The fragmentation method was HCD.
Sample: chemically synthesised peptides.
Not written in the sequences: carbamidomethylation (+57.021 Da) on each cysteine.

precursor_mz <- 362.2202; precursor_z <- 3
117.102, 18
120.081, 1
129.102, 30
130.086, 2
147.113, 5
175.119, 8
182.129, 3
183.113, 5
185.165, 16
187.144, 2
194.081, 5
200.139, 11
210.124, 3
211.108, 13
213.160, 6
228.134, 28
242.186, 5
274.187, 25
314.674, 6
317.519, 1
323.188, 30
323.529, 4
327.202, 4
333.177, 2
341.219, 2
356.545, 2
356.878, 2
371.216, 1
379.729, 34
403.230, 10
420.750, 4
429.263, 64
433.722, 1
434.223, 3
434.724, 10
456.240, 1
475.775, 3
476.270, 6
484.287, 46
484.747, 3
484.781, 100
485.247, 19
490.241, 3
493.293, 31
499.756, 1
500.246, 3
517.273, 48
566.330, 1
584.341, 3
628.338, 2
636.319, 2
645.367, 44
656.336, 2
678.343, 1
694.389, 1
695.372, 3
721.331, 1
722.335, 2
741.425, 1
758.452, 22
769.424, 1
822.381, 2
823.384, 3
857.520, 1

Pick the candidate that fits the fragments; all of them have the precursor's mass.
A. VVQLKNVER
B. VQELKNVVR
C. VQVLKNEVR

Answer: C
A count of matched b and y ions gives 9 for A, 6 for B and 13 for C.

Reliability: very strong
Peak annotations: 175.119 is y1, 185.165 is VL-CO internal, 200.139 is a2, 210.124 is b2-H2O, 211.108 is b2-NH3, 213.160 is VL internal, 228.134 is b2, 242.186 is LK internal, 274.187 is y2, 314.674 is y5-NH3(2+), 323.188 is y5(2+), 327.202 is b3, 341.219 is QVL internal, 356.545 is parent-NH3(3+), 356.878 is parent-NH3(3+) iso1, 371.216 is y6-NH3(2+), 379.729 is y6(2+), 403.230 is y3, 420.750 is y7-NH3(2+), 429.263 is y7(2+), 484.287 is y8-H2O(2+), 484.781 is y8-NH3(2+), 493.293 is y8(2+), 500.246 is y4-NH3, 517.273 is y4, 628.338 is y5-NH3, 645.367 is y5, 741.425 is y6-NH3, 758.452 is y6, 857.520 is y7